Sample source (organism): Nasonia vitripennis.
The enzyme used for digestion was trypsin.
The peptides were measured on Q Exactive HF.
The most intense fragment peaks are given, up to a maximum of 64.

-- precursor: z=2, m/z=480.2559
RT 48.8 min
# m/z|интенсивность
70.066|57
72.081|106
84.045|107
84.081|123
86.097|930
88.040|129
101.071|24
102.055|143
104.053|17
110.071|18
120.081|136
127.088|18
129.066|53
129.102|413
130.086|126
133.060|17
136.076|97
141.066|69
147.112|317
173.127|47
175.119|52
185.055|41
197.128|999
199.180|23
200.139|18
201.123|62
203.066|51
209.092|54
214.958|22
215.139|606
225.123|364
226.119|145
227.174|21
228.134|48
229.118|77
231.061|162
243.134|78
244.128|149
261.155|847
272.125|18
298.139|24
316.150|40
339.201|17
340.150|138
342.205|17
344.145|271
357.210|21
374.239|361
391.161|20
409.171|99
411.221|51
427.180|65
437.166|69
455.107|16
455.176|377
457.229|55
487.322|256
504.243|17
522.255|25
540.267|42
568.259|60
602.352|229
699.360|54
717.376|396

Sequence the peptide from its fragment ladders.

From precursor m/z 480.2559 and charge 2+, the neutral mass comes to 958.497 Da.

y series, reading in from the C-terminus, initial value water plus a proton (19.018):
y1 147.112: +128.094 = K
y2 261.155: +114.043 = N
y3 374.239: +113.084 = L/I
y4 487.322: +113.083 = L/I
y5 602.352: +115.030 = D
y6 717.376: +115.024 = D
The gap from the last y ion to the whole peptide (MH+) is 242.13, which corresponds to perhaps E + L/I, or K + N (order unknown)

b series from the N-terminal end, starting value H+ (1.007):
b2 243.134: +242.127 = perhaps E + L/I, or K + N (order unknown)
b 699.360: +456.226 = an unassigned stretch
Delta (MH+ - H2O - last b): 242.13 = perhaps E + L/I, or K + N (order unknown)

From these steps alone: <gap 242.127>DDLLNK. I and L are not distinguished.

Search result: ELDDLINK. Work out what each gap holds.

- EL: calculated 242.127, observed 242.127
Calculated mass 958.497 Da; observed 958.497 Da.

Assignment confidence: secure
Peak identities:
- 84.045: imm(E-H2O)
- 84.081: imm(K-NH3)
- 86.097: imm(L/I)
- 88.040: imm(D)
- 102.055: a_1
- 129.102: y_1-H2O
- 130.086: y_1-NH3
- 147.112: y_1
- 199.180: int LI-CO
- 200.139: int IN-CO
- 201.123: int LD-CO
- 203.066: int DD-CO
- 215.139: a_2
- 225.123: b_2-H2O
- 227.174: int LI
- 228.134: int IN
- 229.118: int LD
- 231.061: int DD
- 243.134: b_2
- 244.128: y_2-NH3
- 261.155: y_2
- 340.150: b_3-H2O
- 344.145: int LDD
- 357.210: y_3-NH3
- 374.239: y_3
- 455.176: b_4-H2O
- 457.229: int LDDL
- 487.322: y_4
- 568.259: b_5-H2O
- 602.352: y_5
- 699.360: b_6
- 717.376: y_6